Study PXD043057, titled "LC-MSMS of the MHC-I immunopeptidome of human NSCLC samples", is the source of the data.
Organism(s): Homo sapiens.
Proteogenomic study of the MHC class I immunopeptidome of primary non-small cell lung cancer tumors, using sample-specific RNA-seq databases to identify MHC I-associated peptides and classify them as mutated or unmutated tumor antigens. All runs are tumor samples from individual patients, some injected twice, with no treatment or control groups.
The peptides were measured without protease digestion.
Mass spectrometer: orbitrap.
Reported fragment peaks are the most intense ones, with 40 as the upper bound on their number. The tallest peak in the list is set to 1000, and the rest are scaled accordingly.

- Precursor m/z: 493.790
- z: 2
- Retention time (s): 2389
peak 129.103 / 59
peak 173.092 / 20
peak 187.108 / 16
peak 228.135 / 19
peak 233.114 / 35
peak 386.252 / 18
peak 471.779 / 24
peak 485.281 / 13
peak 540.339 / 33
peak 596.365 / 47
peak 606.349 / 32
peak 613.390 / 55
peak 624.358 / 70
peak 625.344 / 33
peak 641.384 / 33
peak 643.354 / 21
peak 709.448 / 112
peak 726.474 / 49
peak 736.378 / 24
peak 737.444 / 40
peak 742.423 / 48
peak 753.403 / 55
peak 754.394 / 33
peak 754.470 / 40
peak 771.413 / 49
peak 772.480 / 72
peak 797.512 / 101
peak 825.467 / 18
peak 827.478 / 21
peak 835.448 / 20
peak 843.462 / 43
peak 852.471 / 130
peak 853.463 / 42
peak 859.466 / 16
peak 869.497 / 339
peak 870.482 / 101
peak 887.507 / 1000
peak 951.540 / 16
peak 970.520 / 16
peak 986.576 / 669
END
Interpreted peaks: b(2) (228.135) | y(2) (233.114) | precursor-NH3^2 (485.281) | b(4) (540.339) | a(5) (613.390) | b(5)-NH3 (624.358) | b(5) (641.384) | a(6) (726.474) | b(6)-NH3 (737.444) | y(6)-NH3 (742.423) | b(6) (754.470) | b(7)-NH3 (852.471) | b(7) (869.497) | y(7)-NH3 (870.482) | y(7) (887.507) | precursor (986.576)
Proposed peptides: {"VQRRTLDV": "99%"}
Modifications: none; Formula: C41H75N15O13; Theoretical neutral mass: 985.5669 Da; Protein match: Extended synaptotagmin-2 (ESYT2, A0FGR8); Position in protein: 865-872; Neutral mass: 985.565 Da; Stretches of unproven order: none